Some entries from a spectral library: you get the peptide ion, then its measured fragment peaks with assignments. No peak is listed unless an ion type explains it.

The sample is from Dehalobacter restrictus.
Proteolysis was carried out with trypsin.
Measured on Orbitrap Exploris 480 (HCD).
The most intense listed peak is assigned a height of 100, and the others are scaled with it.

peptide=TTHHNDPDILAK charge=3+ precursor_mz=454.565
peak_mz=110.071, ab=100, label=H immonium
peak_mz=129.102, ab=98, label=y(1)-H2O+
peak_mz=130.086, ab=88, label=y(1)-NH3+
peak_mz=147.113, ab=77, label=y(1)+
peak_mz=175.108, ab=35, label=a(2)+
peak_mz=200.139, ab=10, label=y(2)-H2O+
peak_mz=201.123, ab=12, label=y(2)-NH3+
peak_mz=203.103, ab=15, label=b(2)+
peak_mz=213.087, ab=38, label=internal-DP
peak_mz=218.150, ab=53, label=y(2)+
peak_mz=229.118, ab=10, label=internal-DI
peak_mz=239.114, ab=15, label=b(4)++
peak_mz=252.110, ab=12, label=internal-HN
peak_mz=275.126, ab=18, label=internal-HH
peak_mz=296.136, ab=13, label=b(5)++
peak_mz=326.173, ab=32, label=internal-PDI
peak_mz=328.703, ab=23, label=y(6)++
peak_mz=331.234, ab=31, label=y(3)+
peak_mz=340.162, ab=9, label=b(3)+
peak_mz=344.643, ab=11, label=b(6)-H2O++
peak_mz=353.649, ab=40, label=b(6)++
peak_mz=367.136, ab=26, label=internal-HND
peak_mz=439.255, ab=12, label=internal-PDIL
peak_mz=444.318, ab=26, label=y(4)+
peak_mz=459.689, ab=41, label=b(8)++
peak_mz=477.220, ab=12, label=b(4)+
peak_mz=504.194, ab=29, label=internal-HHND
peak_mz=511.767, ab=18, label=y(9)++
peak_mz=559.346, ab=18, label=y(5)+
peak_mz=580.297, ab=16, label=y(10)++
peak_mz=591.265, ab=8, label=b(5)+
peak_mz=656.398, ab=53, label=y(6)+
peak_mz=706.289, ab=20, label=b(6)+
peak_mz=885.468, ab=8, label=y(8)+
peak_mz=918.371, ab=24, label=b(8)+
peak_mz=1022.530, ab=10, label=y(9)+
peak_mz=1031.448, ab=9, label=b(9)+
Posterior probability: 0.99